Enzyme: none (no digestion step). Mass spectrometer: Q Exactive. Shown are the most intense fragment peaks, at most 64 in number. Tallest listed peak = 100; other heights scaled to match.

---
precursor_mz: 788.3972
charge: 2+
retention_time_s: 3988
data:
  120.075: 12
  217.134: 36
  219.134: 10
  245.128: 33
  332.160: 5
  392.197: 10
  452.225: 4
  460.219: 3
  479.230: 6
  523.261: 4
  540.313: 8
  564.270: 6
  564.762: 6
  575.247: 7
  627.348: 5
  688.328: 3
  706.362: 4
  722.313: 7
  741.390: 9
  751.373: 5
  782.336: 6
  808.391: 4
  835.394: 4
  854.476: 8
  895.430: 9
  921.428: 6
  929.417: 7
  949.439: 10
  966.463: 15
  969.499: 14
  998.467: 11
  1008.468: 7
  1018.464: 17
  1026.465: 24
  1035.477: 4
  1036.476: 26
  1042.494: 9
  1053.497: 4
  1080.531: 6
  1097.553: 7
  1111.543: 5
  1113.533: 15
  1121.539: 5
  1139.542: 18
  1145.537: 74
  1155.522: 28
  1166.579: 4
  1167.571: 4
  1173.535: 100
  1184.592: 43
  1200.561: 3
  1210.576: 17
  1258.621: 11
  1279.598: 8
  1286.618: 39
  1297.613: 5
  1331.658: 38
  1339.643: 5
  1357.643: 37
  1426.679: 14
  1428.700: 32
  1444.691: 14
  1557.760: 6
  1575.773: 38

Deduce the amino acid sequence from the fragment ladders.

The precursor appears at m/z 788.3972 with charge 2+; its neutral mass is 1574.780 Da.

Reading from the C-terminal end, the y series starts at water plus a proton (19.018):
y2 219.134: +200.116 = a mass that would fit L/I + S, or T + V
y? 540.313: +321.179 = an open gap
y? 627.348: +87.035 = S
y? 741.390: +114.042 = N
y? 854.476: +113.086 = L/I
y? 969.499: +115.023 = D
y? 1097.553: +128.054 = Q
y? 1184.592: +87.039 = S
y? 1331.658: +147.066 = F
y? 1428.700: +97.042 = P
What is left from the last y ion to MH+: 147.09 = F

b fragments, read from the N-terminus, starting with one proton (1.007):
b2 245.128: +244.121 = a mass that would fit F + P, or L/I + M
b3 392.197: +147.069 = F
b4 479.230: +87.033 = S
b6 722.313: +243.083 = a mass that would fit D + Q, or E + N, or G + W
b7 835.394: +113.081 = L/I
b8 949.439: +114.045 = N
b9 1036.476: +87.037 = S
b10 1173.535: +137.059 = H
b11 1286.618: +113.083 = L/I
b12 1357.643: +71.025 = A
b13 1444.691: +87.048 = S
Subtract the last b ion from the whole peptide (MH+, less water): 113.09 = L/I

Matched peptide: FPFSQDINSHLASL. Calculated mass: 1574.773 Da. These steps cannot tell L from I.

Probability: 0.99
Interpreted peaks: 1173.535 (b10+), 1145.537 (a10+), 1184.592 (y11+), 1286.618 (b11+), 1331.658 (y12+), 1575.773 (parent+), 1357.643 (b12+), 217.134 (a2+), 245.128 (b2+), 1428.700 (y13+), 1155.522 (b10-H2O+), 1036.476 (b9+), 1018.464 (b9-H2O+), 1426.679 (b13-H2O+), 1444.691 (b13+), 969.499 (y9+), 1258.621 (a11+), 392.197 (b3+), 219.134 (y2+), 949.439 (b8+), 741.390 (y7+), 540.313 (y5+), 854.476 (y8+), 722.313 (b6+), 575.247 (int PFSQD), 1097.553 (y10+), 479.230 (b4+), 1080.531 (y10-NH3+), 1339.643 (b12-H2O+), 627.348 (y6+), 332.160 (int PFS), 1167.571 (y11-NH3+), 452.225 (int INSH), 1166.579 (y11-H2O+), 835.394 (b7+), 460.219 (int PFSQ), 688.328 (int PFSQDI)